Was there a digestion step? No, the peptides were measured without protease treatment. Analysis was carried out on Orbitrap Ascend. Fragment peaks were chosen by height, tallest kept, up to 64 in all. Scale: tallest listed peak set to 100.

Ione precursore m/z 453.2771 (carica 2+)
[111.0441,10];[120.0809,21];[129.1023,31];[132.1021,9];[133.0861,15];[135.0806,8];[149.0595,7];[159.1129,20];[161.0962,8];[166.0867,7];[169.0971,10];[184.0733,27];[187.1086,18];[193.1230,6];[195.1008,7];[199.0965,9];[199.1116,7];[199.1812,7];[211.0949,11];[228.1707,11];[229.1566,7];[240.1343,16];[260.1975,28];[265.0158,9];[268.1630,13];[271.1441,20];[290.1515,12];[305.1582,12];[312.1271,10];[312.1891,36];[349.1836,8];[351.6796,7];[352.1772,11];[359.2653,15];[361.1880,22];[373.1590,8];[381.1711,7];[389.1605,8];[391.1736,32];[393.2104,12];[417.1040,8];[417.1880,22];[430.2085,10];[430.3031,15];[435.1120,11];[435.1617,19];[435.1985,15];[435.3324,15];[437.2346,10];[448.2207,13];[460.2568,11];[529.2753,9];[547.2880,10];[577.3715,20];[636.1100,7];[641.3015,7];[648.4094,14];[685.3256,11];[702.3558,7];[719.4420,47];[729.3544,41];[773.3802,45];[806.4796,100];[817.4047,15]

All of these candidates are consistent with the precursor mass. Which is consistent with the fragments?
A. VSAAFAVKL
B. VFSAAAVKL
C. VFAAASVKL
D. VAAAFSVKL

A, which is VSAAFAVKL.

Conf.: 0.99
Peak assignments:
806.4796: y8
719.4420: y7
260.1975: y2
361.1880: int(AAFA)
120.0809: imm. F
159.1129: a2
577.3715: y5
187.1086: b2
240.1343: b3-H2O
359.2653: y3
430.3031: y4
648.4094: y6
290.1515: int(AAF)
547.2880: b6
169.0971: b2-H2O
529.2753: b6-H2O
132.1021: y1